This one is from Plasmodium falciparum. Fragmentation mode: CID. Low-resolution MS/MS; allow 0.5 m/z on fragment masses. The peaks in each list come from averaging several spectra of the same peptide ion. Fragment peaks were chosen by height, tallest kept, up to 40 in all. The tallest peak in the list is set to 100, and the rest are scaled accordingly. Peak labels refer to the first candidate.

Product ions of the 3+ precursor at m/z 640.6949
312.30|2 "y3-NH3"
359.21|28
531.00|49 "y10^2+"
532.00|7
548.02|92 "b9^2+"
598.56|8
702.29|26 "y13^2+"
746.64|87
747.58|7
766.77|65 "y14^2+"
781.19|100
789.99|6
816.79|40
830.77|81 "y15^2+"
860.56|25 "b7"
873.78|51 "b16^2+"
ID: LFKEDNIPHIIIGTPGR
Chance of being right: 90%
PTMs: none
Chemical formula: C88H142N24O24
Theoretical neutral mass: 1919.0629 Da
Matched intensity: 58%
Bond coverage: 6 of 16
Stretches of unproven order: L1-F2, D5-I7, P8-H9, I10-G16